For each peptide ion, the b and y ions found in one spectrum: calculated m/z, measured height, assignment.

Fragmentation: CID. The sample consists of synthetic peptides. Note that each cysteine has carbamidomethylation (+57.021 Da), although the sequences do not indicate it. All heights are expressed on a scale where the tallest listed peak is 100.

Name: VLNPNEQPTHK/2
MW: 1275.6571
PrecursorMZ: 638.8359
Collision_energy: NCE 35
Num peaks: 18
213.160 7 b2
327.203 13 b3
427.212 3 y7 2+
475.738 20 y8 2+
482.272 18 y4
532.760 100 y9 2+
538.298 1 b5
565.783 4 b10 2+
589.302 8 y10 2+
610.331 5 y5
667.341 3 b6
739.373 3 y6
795.400 7 b7
853.416 2 y7
950.469 64 y8
993.500 2 b9
1064.512 13 y9
1130.559 3 b10

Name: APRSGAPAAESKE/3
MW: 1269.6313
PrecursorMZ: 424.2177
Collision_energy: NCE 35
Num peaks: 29
148.060 5 y1
169.097 2 b2
246.619 2 y4 2+
270.648 10 b6 2+
276.155 3 y2
282.137 19 y5 2+
319.174 40 b7 2+
354.693 66 b8 2+
363.187 19 y3
366.182 100 y7 2+
390.212 70 b9 2+
401.701 6 y8 2+
412.230 9 b4
454.733 23 b10 2+
469.252 5 b5
473.727 6 y10 2+
492.230 32 y4
498.249 8 b11 2+
540.289 68 b6
551.778 2 y11 2+
562.296 36 b12 2+
563.267 55 y5
600.304 8 y12 2+
634.304 16 y6
637.342 2 b7
708.379 9 b8
731.357 7 y7
779.416 1 b9
995.490 2 b11

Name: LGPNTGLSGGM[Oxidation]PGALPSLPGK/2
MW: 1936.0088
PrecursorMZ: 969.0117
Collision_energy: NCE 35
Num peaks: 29
301.187 10 y3
414.271 2 y4
483.256 8 b5
540.278 3 b6
570.808 2 y12 2+
598.356 37 y6
599.318 7 y13 2+
642.834 2 y14 2+
653.362 2 b7
711.440 11 y7
740.394 100 b8
782.477 1 y8
839.499 1 y9
854.437 1 b10
883.959 15 y19 2+
912.470 4 y20 2+
936.551 38 y10
1001.472 5 b11
1083.587 1 y11
1140.608 3 y12
1197.630 7 y13
1226.583 5 b14
1284.662 11 y14
1339.667 25 b15
1397.746 1 y15
1454.767 4 y16
1523.752 2 b17
1555.815 2 y17
1636.836 16 b18

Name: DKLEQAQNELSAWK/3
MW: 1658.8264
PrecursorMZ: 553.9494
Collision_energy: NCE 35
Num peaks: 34
243.632 2 b4 2+
244.129 11 b2
302.676 3 y5 2+
307.661 5 b5 2+
333.192 10 y2
343.179 10 b6 2+
357.213 7 b3
367.198 1 y6 2+
404.229 16 y3
407.209 33 b7 2+
424.219 19 y7 2+
464.230 17 b8 2+
486.256 27 b4
488.248 20 y8 2+
491.261 73 y4
523.767 37 y9 2+
528.751 100 b9 2+
585.293 41 b10 2+
587.796 34 y10 2+
604.345 77 y5
614.314 24 b5
628.810 17 b11 2+
652.318 8 y11 2+
664.328 8 b12 2+
685.352 21 b6
708.859 31 y12 2+
733.388 21 y6
757.368 50 b13 2+
813.410 19 b7
847.431 51 y7
927.453 4 b8
975.489 5 y8
1046.526 2 y9
1056.496 5 b9

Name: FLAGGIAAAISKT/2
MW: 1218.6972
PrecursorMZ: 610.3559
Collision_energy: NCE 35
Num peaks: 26
248.160 3 y2
261.160 9 b2
332.197 5 b3
335.193 14 y3
389.218 4 b4
416.250 2 y9 2+
444.761 3 y10 2+
446.240 4 b5
448.277 8 y4
480.280 8 y11 2+
519.314 5 y5
536.822 9 y12 2+
550.827 100 b12 2+
559.324 19 b6
590.351 15 y6
630.361 7 b7
661.388 15 y7
701.398 9 b8
772.435 15 b9
774.472 5 y8
831.493 6 y9
885.519 40 b10
888.515 11 y10
959.552 33 y11
972.551 24 b11
1100.646 8 b12

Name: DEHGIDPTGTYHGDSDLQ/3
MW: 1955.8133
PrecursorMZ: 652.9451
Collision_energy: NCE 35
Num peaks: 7
597.257 4 y11 2+
634.268 2 y6
667.268 2 b6
748.308 4 b14 2+
791.824 3 b15 2+
849.337 20 b16 2+
905.879 100 b17 2+

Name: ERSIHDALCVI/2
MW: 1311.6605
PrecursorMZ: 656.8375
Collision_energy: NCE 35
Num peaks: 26
231.170 8 y2
286.151 2 b2
312.167 1 b5 2+
369.680 5 b6 2+
373.183 6 b3
391.201 16 y3
405.199 10 b7 2+
461.741 24 b8 2+
470.750 8 y8 2+
486.267 15 b4
504.285 4 y4
514.266 3 y9 2+
541.756 85 b9 2+
575.322 9 y5
591.290 100 b10 2+
592.316 61 y10 2+
623.326 15 b5
690.349 2 y6
738.353 15 b6
809.390 14 b7
827.408 10 y7
922.474 32 b8
940.492 1 y8
1027.524 2 y9
1082.505 12 b9
1181.573 3 b10

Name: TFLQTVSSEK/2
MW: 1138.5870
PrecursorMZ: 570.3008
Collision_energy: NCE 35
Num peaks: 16
249.123 41 b2
276.155 1 y2
362.207 15 b3
363.187 15 y3
446.243 14 y8 2+
450.219 25 y4
490.266 11 b4
519.777 3 y9 2+
549.288 12 y5
591.314 4 b5
650.336 36 y6
690.382 8 b6
777.414 4 b7
778.394 47 y7
891.478 100 y8
993.489 1 b9